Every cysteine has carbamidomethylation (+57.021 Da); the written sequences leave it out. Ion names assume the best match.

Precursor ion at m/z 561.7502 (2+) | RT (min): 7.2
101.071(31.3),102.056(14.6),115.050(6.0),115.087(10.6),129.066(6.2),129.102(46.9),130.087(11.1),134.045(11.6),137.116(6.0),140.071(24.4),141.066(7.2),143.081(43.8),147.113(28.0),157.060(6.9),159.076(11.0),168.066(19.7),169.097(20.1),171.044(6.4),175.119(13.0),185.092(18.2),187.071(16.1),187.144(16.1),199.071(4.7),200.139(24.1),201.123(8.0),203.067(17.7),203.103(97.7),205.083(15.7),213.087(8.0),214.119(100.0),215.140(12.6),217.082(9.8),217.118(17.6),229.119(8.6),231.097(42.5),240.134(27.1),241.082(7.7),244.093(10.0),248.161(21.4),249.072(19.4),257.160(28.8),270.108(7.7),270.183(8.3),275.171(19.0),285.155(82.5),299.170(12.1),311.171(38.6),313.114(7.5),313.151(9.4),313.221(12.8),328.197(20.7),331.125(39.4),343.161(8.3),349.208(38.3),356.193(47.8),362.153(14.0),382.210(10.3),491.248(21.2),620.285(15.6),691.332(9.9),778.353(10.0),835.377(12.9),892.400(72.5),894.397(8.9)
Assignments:
- y1, 147.113
- y3, 275.171
- y5, 491.248
- y6, 620.285
- y7, 691.332
- y8, 778.353
- y9, 835.377
- y10, 892.400
- b2, 231.097
- y1-18, 129.102
- y1-17, 130.087
- y2-18, 200.139
- y2-17, 201.123
- y3-18, 257.160
- b2-18, 213.087
- b3-18, 270.108
- a2, 203.103
- int. EGG, 244.093
- int. EGGS, 331.125
- imm. E, 102.056
Suggested sequence: TEGGSAESEGAK
Confidence: very strong
Mods: none
Calculated monoisotopic mass: 1121.4837 Da
Precursor error: +1.9 ppm
Bonds covered: 8 of 11
Protein match: Heterogeneous nuclear ribonucleoprotein D0 (HNRNPD, Q14103)
Species: Homo sapiens
Order not fixed by the main ion series: T1-E2, S8-E9, G10-A11

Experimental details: Sample source (organism): Homo sapiens. Method used for fragmentation: HCD.